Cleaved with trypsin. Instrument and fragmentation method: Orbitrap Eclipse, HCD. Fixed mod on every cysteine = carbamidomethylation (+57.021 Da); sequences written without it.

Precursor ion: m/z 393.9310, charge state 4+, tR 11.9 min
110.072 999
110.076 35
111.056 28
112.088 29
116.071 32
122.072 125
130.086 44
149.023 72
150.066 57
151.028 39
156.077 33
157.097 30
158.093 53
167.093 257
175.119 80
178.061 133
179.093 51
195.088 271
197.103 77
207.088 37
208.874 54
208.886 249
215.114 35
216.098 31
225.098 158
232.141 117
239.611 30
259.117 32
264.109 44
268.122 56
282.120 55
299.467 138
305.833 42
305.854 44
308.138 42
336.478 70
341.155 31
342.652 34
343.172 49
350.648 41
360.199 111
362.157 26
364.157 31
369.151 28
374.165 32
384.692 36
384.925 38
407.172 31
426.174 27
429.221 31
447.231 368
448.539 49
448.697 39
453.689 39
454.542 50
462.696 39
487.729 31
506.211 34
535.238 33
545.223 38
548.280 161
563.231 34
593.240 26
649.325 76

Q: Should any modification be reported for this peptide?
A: No, none to report.

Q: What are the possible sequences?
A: GHSGSHHSHTTSQGR
Estimated confidence: secure

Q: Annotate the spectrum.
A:
m/z 110.072: H immonium
m/z 447.231: y4
m/z 195.088: b2
m/z 167.093: a2
m/z 548.280: y5
m/z 225.098: HS internal
m/z 232.141: y2
m/z 360.199: y3
m/z 175.119: y1
m/z 197.103: HS-CO internal
m/z 649.325: y6
m/z 282.120: b3
m/z 158.093: y1-NH3
m/z 343.172: y3-NH3
m/z 264.109: b3-H2O
m/z 350.648: b7++
m/z 453.689: b9-H2O++
m/z 462.696: b9++
m/z 545.223: b6-H2O
m/z 207.088: HS-H2O internal
m/z 384.692: y7-H2O++
m/z 215.114: y2-NH3
m/z 563.231: b6
m/z 535.238: a6
m/z 374.165: TSQG internal
m/z 429.221: y4-H2O
m/z 216.098: SQ internal
m/z 112.088: R-NH3 immonium
m/z 369.151: HSGS internal
m/z 426.174: b5
m/z 362.157: SHH internal

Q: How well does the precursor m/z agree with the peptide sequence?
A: Against the calculated m/z of 393.9307, the error is +0.7 ppm.